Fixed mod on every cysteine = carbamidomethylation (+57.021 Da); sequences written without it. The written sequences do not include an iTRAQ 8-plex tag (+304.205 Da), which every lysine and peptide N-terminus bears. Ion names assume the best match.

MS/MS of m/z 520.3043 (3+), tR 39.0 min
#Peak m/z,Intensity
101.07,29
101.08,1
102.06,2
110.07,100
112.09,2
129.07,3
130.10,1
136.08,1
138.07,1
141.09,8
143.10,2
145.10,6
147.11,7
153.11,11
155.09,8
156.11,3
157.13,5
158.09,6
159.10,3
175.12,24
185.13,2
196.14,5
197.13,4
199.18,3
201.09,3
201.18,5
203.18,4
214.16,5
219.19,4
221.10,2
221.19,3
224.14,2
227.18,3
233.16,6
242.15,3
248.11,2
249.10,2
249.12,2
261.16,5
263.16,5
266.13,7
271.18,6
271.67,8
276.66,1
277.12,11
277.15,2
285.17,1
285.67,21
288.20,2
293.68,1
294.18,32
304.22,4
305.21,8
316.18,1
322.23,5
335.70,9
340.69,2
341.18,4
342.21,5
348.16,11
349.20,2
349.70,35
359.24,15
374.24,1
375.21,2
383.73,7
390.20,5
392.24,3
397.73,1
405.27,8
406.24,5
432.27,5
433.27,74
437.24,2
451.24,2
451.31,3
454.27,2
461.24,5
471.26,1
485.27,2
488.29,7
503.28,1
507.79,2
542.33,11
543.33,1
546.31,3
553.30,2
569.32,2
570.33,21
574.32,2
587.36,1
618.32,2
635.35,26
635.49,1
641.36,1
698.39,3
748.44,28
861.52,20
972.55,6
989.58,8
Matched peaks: 175.12: y1 +R; 288.20: y2 +I; 359.24: y3 +A; 488.29: y4 +E; 635.35: y5 +F; 748.44: y6 +I; 861.52: y7 +I; 989.58: y8 +Q; 433.27: b1 +Q; 570.33: b2 +H; 285.67: b2++; 698.39: b3 +Q; 349.70: b3++; 406.24: b4++ +I; 158.09: y1-NH3; 271.18: y2-NH3; 342.21: y3-NH3; 471.26: y4-NH3; 618.32: y5-NH3; 972.55: y8-NH3; 553.30: b2-NH3; 276.66: b2-H2O++; 277.15: b2-NH3++; 340.69: b3-H2O++; 341.18: b3-NH3++; 397.73: b4-NH3++; 454.27: b5-NH3++; 405.27: a1; 542.33: a2; 157.13: int(AI-CO); 185.13: int(AI); 199.18: int(II-CO); 201.09: int(EA); 214.16: int(QI-CO); 227.18: int(II); 233.16: int(IF-CO); 242.15: int(QI); 249.12: int(FE-CO); 261.16: int(IF); 266.13: int(HQ); 277.12: int(FE); 348.16: int(FEA); 374.24: int(IIF); 390.20: int(IFE); 461.24: int(IFEA); 503.28: int(IIFE); 101.07: imm(Q); 102.06: imm(E); 110.07: imm(H); 112.09: imm(R-NH3)
Peptide matches: {"QHQIIFEAIR": 0.99}
Monoisotopic mass: 1557.8934 Da | Error: -1.5 ppm | Matched intensity: 74% | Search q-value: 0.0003 | Residues whose order the peaks leave open: none

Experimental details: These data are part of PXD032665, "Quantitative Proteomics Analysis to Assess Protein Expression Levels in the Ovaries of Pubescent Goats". The analysed material came from Capra hircus. Recorded for this sample: strain: Anhui white goat; material: ovary; itraq mix: prepubertal and pubertal ovaries. For digestion, trypsin was used. The instrument in this experiment was Q Exactive HF.